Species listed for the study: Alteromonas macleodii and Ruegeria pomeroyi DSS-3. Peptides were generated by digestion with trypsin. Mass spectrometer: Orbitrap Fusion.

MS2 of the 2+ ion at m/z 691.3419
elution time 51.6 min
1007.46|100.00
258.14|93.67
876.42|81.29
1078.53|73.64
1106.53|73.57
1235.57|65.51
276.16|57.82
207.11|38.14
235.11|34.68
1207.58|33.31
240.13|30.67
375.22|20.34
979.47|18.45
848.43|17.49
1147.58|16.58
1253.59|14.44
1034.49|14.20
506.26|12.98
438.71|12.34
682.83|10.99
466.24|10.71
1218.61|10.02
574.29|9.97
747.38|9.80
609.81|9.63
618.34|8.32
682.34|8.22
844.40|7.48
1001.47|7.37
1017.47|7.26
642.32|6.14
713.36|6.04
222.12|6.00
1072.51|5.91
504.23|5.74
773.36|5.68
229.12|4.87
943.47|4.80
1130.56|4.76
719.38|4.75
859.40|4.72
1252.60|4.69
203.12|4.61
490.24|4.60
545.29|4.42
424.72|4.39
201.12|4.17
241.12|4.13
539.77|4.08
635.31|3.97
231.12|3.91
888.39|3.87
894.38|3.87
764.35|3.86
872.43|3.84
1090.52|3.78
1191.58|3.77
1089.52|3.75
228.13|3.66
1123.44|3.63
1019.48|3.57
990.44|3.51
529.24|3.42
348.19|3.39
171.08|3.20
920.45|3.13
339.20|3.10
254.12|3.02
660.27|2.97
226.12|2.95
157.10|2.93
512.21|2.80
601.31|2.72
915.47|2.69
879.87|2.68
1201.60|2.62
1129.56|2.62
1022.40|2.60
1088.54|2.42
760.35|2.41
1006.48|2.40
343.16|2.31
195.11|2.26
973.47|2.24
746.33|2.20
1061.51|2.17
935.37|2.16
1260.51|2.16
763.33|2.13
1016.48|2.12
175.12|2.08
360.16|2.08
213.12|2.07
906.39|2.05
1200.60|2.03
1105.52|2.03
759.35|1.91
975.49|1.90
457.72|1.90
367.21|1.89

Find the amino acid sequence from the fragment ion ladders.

Precursor record: m/z 691.3419 | charge 2+ | neutral mass 1380.669 Da.

y series from the C-terminal end, starting value H2O + H+ (19.018):
y2 276.16: +257.14 = maybe E + K, or R + T; order not shown
y3 375.22: +99.06 = V
y4 506.26: +131.04 = M
y5 635.31: +129.05 = E
y6 764.35: +129.04 = E
y7 920.45: +156.10 = R
y8 1034.49: +114.04 = N
y9 1147.58: +113.09 = L/I
y10 1218.61: +71.03 = A
Subtracting the last y ion from MH+: 163.07 = Y

With a proton (1.007) as the starting point, the b ladder from the N-terminus reads:
b2 235.11: +234.10 = maybe A + Y, or F + S, or H + P; order not shown
b3 348.19: +113.08 = L/I
b5 618.34: +270.15 = maybe N + R; order not shown
b6 747.38: +129.04 = E
b7 876.42: +129.04 = E
b8 1007.46: +131.04 = M
b9 1106.53: +99.07 = V
b10 1235.57: +129.04 = E
Last b -> MH+ - H2O (whole peptide): 128.10 = K

Peptide match YAINREEMVEK; calc. mass 1380.671 Da. Note that the steps do not separate L from I.

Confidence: 99%
Annotation: 201.12 (int. VE-28); 203.12 (int. MV-28); 207.11 (a2); 228.13 (int. IN); 229.12 (int. VE); 231.12 (int. MV); 235.11 (b2); 258.14 (y2-18); 276.16 (y2); 348.19 (b3); 360.16 (int. EMV); 375.22 (y3); 438.71 (b7^2); 504.23 (b8^2); 506.26 (y4); 529.24 (int. NREE); 574.29 (y9^2); 601.31 (b5-17); 609.81 (y10^2); 618.34 (b5); 635.31 (y5); 682.34 (parent-18^2); 682.83 (parent-17^2); 719.38 (a6); 746.33 (y6-18); 747.38 (b6); 764.35 (y6); 848.43 (a7); 859.40 (b7-17); 876.42 (b7); 920.45 (y7); 979.47 (a8); 990.44 (b8-17); 1007.46 (b8); 1016.48 (y8-18); 1017.47 (y8-17); 1034.49 (y8); 1078.53 (a9); 1106.53 (b9); 1129.56 (y9-18); 1130.56 (y9-17); 1147.58 (y9); 1200.60 (y10-18); 1201.60 (y10-17); 1207.58 (a10); 1218.61 (y10); 1235.57 (b10)
Probable co-eluting peptide: STQPQLC(+57.02)HTSC(+57.02)DDC(+57.02)PIR, 3+, precursor 692.30. Ions: 175.12 (y1); 545.29 (y4); 935.37 (y7); 1022.40 (y8); 1123.44 (y9); 1260.51 (y10)